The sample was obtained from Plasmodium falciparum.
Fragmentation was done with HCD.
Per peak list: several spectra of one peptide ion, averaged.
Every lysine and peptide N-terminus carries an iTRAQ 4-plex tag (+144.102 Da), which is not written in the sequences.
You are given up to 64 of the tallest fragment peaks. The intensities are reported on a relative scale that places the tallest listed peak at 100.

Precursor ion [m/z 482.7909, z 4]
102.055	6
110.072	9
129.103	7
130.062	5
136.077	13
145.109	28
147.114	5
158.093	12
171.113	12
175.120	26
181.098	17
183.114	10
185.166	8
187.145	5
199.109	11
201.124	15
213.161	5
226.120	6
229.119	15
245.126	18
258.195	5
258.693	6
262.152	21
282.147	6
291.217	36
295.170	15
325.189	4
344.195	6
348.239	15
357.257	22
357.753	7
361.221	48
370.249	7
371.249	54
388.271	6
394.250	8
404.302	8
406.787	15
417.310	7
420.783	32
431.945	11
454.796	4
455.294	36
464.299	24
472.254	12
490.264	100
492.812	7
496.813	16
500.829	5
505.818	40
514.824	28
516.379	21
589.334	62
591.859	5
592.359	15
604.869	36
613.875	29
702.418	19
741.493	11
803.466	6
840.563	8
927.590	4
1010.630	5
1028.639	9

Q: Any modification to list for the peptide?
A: No modifications to list.

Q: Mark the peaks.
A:
Imm-E: 102.055
intact tag: 145.109
y1-NH3+: 158.093
internal TP-CO: 171.113
y1+: 175.120
internal TP-H2O: 181.098
internal LV-CO: 185.166
internal TP: 199.109
internal VE-CO: 201.124
internal LV: 213.161
internal PQ: 226.120
internal VE: 229.119
y2-NH3+: 245.126
b2++: 258.693
y2+: 262.152
y5++: 295.170
internal VPQ: 325.189
y3-NH3+: 344.195
y3+: 361.221
b4++: 371.249
b1+: 417.310
b5++: 420.783
b6-H2O++: 455.294
b6++: 464.299
y4-H2O+: 472.254
y4+: 490.264
b7-H2O++: 505.818
b7++: 514.824
b2+: 516.379
y5+: 589.334
b9-H2O++: 604.869
b9++: 613.875
y6+: 702.418
b4+: 741.493
y7+: 803.466
b5+: 840.563
b6+: 927.590
b7-H2O+: 1010.630
b7+: 1028.639

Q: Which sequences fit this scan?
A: KVPQVSTPTLVEVSR (secure)

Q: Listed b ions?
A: b1, b2, b4, b5, b6, b7 and b9.

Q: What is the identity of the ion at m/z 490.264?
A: Identity of m/z 490.264: y4+ - the last 4 residues (EVSR), charge 1+.

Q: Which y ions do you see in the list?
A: y1, y2, y3, y4, y5, y6 and y7.